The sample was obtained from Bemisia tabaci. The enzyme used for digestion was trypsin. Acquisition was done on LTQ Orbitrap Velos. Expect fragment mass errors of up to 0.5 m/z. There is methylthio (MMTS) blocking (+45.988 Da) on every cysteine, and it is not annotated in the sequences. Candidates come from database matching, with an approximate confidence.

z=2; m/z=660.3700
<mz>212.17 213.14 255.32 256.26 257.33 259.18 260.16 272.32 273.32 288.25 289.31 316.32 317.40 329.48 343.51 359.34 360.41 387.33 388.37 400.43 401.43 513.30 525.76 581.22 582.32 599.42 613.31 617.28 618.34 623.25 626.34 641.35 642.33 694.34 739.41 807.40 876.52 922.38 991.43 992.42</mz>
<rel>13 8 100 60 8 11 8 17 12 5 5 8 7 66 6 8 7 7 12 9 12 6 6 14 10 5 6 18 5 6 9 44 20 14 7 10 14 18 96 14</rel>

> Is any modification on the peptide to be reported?
No reportable modification.

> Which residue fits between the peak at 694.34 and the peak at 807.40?
They sit 113.06 apart, and that matches leucine or isoleucine (L/I) (residue mass 113.08).

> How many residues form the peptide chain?
Number of residues: 12.

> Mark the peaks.
581.22 y5; 694.34 y6 +I; 807.40 y7 +I; 922.38 y8 +D; 525.76 y9(2+) +K; 513.30 b5; 626.34 b6 +I; 739.41 b7 +I; 876.52 b8 +H; 991.43 b9 +D; 992.42 b9 M+1

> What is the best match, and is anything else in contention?
GVIKDIIHDPGR
Est. probability: 90%

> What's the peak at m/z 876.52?
Identity of m/z 876.52: b8 - the first 8 residues (GVIKDIIH), charge 1+.

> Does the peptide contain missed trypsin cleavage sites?
Cleavage was missed after K4, for a total of 1.

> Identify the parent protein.
Large ribosomal subunit protein uL2 (BEMITA_LOCUS7002, A0A9P0AD58), residues 43 to 54.

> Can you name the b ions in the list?
b5, b6, b7, b8 and b9.